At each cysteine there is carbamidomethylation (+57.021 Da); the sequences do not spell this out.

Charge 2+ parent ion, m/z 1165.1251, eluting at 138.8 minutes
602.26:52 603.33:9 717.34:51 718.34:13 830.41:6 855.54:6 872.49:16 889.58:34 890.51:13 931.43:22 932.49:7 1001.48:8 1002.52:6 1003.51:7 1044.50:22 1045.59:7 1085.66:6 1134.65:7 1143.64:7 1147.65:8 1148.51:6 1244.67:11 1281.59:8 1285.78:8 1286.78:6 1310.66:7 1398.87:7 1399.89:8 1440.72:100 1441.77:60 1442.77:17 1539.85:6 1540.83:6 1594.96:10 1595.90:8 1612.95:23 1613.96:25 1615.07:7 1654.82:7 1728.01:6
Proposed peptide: ALSQLYNVPVTVLTIDPDQSR (0.90)
Modifications: none; Precursor error: +1.3 ppm; Bonds covered: 9 of 20; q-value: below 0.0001
Peak identities:
602.26 y5
603.33 y5 iso1
717.34 y6
718.34 y6 iso1
830.41 y7
872.49 b8-NH3
889.58 b8
890.51 b8 iso1
931.43 y8
932.49 y8 iso1
1044.50 y9
1045.59 y9 iso1
1085.66 b10
1143.64 y10
1244.67 y11
1285.78 b12
1286.78 b12 iso1
1398.87 b13
1440.72 y13
1441.77 y13 iso1
1539.85 y14
1540.83 y14 iso1
1594.96 b15-H2O
1612.95 b15
1613.96 b15 iso1
1728.01 b16

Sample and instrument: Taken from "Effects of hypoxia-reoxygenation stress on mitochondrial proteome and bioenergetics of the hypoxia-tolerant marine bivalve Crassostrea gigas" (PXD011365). The sample is from Magallana gigas. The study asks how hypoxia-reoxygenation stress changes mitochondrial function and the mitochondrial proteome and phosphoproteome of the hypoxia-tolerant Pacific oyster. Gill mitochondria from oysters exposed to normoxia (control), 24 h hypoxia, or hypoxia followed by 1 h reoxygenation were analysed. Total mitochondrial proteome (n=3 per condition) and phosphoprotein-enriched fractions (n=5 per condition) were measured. Sample conditions: material: gill mitochondria; extract: phosphoprotein-enriched mitochondrial proteins. Proteins were digested with trypsin. MS/MS fragmentation: CID. MS2 resolution: low (0.5 m/z tolerance).